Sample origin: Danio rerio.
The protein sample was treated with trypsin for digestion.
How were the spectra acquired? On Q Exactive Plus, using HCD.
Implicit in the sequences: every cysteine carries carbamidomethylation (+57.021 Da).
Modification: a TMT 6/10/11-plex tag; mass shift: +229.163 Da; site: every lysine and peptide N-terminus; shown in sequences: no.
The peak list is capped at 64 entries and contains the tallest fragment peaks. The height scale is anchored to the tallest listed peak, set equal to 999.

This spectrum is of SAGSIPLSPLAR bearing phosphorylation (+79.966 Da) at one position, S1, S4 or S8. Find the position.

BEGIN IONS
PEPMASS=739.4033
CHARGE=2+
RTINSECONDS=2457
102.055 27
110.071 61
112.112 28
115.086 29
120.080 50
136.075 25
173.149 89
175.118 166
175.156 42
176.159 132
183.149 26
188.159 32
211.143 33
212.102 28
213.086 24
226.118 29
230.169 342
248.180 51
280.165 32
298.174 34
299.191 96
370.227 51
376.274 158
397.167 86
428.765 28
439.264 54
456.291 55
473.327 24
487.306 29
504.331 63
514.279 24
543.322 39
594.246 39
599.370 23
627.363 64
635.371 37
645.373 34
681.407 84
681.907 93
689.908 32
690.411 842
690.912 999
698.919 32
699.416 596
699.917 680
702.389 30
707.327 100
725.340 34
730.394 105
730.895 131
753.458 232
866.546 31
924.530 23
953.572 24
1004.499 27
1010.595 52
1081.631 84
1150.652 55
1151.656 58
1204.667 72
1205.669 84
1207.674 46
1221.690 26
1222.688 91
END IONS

The modification resides on S1; written in full, S[Phospho]AGSIPLSPLAR. Take b(1) at 397.167, y(10) at 1010.595 and y(11) at 1081.631: this evidence fits S1 and not S4. S1, not S8, is consistent with b(1) at 397.167, y(7) at 753.458 and y(11) at 1081.631.

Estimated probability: 0.99
Matched peaks: y(1) (175.118), whole tag (230.169), internal SIP-18 (280.165), internal SIP (298.174), b(2)-98 (370.227), b(1) (397.167), y(4)-17 (439.264), y(4) (456.291), b(4)-98 (514.279), y(5) (543.322), b(4)-18 (594.246), b(5)-98 (627.363), p-98(2+) (690.411), p-98(2+) isotope (690.912), b(5)-18 (707.327), b(5) (725.340), p-18(2+) (730.394), p-18(2+) isotope (730.895), y(7) (753.458), y(8) (866.546), b(8)-98 (924.530), y(9) (953.572), b(8)-18 (1004.499), y(10) (1010.595), y(11) (1081.631)